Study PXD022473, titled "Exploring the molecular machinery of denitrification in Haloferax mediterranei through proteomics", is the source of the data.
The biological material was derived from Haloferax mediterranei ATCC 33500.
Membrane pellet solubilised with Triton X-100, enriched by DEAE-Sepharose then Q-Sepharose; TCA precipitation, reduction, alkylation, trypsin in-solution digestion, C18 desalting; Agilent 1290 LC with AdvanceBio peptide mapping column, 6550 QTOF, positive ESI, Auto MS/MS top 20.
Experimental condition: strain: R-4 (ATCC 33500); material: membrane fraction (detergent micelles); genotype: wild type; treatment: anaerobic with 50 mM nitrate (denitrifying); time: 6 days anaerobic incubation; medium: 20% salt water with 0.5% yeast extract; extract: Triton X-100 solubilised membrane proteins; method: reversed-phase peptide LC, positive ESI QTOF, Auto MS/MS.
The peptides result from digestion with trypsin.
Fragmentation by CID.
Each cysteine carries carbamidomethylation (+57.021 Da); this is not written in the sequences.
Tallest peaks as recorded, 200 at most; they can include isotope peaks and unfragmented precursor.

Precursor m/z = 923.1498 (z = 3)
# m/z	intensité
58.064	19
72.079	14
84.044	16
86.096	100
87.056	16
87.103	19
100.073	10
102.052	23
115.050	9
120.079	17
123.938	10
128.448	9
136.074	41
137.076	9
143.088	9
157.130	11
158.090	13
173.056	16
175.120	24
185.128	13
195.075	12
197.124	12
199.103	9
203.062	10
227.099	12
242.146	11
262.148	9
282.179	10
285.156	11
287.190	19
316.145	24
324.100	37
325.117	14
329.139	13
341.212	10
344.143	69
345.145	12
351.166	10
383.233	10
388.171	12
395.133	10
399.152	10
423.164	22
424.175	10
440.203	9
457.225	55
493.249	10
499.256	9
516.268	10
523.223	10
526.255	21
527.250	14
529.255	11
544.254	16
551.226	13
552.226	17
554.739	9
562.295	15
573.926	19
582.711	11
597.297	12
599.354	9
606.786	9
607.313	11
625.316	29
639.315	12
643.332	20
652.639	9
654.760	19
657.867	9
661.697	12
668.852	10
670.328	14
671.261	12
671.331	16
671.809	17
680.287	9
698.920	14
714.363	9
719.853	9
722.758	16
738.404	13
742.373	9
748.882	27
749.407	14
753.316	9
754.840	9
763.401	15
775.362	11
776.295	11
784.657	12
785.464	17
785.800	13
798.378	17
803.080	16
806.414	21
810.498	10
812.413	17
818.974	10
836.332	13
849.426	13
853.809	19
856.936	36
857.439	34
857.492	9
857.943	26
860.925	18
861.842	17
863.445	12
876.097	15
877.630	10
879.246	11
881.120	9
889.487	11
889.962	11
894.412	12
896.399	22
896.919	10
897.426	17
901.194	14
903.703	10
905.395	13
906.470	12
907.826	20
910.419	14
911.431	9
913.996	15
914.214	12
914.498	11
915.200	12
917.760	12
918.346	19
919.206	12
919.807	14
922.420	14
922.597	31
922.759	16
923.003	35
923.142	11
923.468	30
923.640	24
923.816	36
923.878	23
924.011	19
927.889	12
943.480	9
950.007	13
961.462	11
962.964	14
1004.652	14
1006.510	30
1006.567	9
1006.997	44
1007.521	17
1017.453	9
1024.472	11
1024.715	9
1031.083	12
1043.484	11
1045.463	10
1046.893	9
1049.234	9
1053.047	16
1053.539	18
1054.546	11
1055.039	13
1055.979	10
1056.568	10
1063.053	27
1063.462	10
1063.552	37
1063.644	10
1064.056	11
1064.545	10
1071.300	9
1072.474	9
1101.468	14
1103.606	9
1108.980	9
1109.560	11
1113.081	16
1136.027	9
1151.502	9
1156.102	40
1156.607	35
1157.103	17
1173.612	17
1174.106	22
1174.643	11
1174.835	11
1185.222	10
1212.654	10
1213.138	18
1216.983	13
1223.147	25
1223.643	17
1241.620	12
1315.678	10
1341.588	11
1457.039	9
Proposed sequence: DDIISVLDALTDPEGRPVFDEVVPR (0.90)
Modified residues: none
Explained intensity: 26%
Bond coverage: 9 of 24
Source protein: Phosphodiesterase (HFX_1589, I3R4Y5)
Location: 388-412
Protein's organism: Haloferax mediterranei
Order taken from the database: D1-I3, D8-L10, D12-D20, E21-P24
Peak assignments: 72.079 immonium V, 84.044 immonium E-H2O, 86.096 immonium L/I, 120.079 immonium F, 158.090 y(1)-NH3, 175.120 y(1), 316.145 a(3), 344.143 b(3), 345.145 b(3) M+1, 399.152 internal DPEG, 457.225 b(4), 516.268 a(5), 526.255 b(5)-H2O, 544.254 b(5), 599.354 y(5), 625.316 b(6)-H2O, 643.332 b(6), 738.404 b(7)-H2O, 806.414 y(14) 2+, 856.936 y(15) 2+, 857.439 y(15) 2+ M+1, 857.943 y(15) 2+ M+2, 923.142 precursor 3+, 943.480 y(8)-NH3, 1006.510 y(18) 2+, 1063.053 y(19) 2+, 1063.552 y(19) 2+ M+1, 1064.056 y(19) 2+ M+2, 1156.102 y(21) 2+, 1156.607 y(21) 2+ M+1, 1157.103 y(21) 2+ M+2, 1212.654 y(22) 2+